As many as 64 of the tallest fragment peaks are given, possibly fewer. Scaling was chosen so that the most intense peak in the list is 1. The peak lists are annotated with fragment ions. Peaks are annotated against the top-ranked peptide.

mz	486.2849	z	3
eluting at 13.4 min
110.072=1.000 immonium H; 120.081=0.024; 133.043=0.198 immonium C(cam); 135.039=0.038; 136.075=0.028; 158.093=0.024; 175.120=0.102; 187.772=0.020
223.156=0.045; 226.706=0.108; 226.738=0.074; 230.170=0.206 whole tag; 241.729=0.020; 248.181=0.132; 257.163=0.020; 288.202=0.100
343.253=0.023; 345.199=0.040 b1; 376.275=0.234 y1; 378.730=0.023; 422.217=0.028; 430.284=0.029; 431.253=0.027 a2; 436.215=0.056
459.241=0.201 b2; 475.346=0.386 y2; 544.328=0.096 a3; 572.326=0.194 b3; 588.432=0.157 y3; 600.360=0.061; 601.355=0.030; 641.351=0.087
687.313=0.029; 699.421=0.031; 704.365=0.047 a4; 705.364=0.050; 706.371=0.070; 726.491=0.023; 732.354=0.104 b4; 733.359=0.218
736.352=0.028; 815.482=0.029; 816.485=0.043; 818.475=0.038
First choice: [TMT6plex]-DNIC[Carbamidomethyl]HIVK[TMT6plex] - high
Error: +3.8 ppm
Matched intensity: 64%
Backbone bonds with an ion: 7 of 7
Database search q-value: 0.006

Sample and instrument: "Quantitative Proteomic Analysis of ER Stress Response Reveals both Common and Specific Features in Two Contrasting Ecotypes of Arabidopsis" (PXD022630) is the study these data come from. Source organism: Arabidopsis thaliana. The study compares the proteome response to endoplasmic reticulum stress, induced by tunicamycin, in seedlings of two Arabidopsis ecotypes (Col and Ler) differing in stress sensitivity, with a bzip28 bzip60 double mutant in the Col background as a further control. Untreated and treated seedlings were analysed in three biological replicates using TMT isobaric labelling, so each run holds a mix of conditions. Conditions of this sample: material: whole seedlings. The protease used was trypsin. Mass spectrometer: Q Exactive. Fragmentation method: HCD.